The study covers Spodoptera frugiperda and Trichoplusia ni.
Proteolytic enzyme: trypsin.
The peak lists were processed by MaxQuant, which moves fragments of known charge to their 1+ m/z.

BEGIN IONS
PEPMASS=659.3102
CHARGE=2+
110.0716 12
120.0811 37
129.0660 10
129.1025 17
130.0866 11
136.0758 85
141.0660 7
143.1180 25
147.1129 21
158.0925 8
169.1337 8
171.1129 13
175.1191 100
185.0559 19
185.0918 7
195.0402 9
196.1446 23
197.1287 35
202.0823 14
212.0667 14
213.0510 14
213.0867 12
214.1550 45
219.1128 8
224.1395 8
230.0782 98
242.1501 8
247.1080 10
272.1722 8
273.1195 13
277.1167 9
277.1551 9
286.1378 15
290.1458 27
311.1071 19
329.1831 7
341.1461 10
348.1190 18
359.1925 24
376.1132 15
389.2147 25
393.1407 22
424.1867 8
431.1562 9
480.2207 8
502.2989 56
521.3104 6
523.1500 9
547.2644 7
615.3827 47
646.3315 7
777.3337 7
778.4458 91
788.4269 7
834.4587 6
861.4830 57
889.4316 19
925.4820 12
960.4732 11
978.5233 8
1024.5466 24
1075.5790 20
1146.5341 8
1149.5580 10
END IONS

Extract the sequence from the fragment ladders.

From precursor m/z 659.3102 and charge 2+, the neutral mass comes to 1316.606 Da.

y series, reading in from the C-terminus, initial value water plus a proton (19.018):
y1 175.1191: +156.1013 = R
y2 290.1458: +115.0267 = D
y3 389.2147: +99.0689 = V
y4 502.2989: +113.0842 = L/I
y5 615.3827: +113.0838 = L/I
y6 778.4458: +163.0631 = Y
y7 925.4820: +147.0362 = M(+15.99)
Step from the final y ion to the whole peptide (MH+): 392.13 = residues left unassigned

b ladder, starting at 1.007 for a proton, read from the N-terminus:
b2 230.0782: +229.0709 = possibly D + N
b3 393.1407: +163.0625 = Y

Reading, N- to C-terminus: [229.0709]YM(+15.99)YLLVDR (unresolved stretches are given as masses). Any L could be I.

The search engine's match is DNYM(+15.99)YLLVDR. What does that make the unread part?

229.0709: DN, 229.070 by calculation
The peptide's calculated mass is 1316.607 Da.

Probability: 99%
Peak labels: imm. Y = 136.08, y1-NH3+ = 158.09, y1+ = 175.12, a2+ = 202.08, b2-H2O+ = 212.07, b2-NH3+ = 213.05, b2+ = 230.08, y2-NH3+ = 273.12, int. YL = 277.16, y2+ = 290.15, int. YM(+15.99) = 311.11, b3-NH3+ = 376.11, y3+ = 389.21, b3+ = 393.14, y4+ = 502.30, b4-NH3+ = 523.15, y5+ = 615.38, y6+ = 778.45, y7-CH4SO+ = 861.48, y7+ = 925.48, y8-CH4SO+ = 1024.55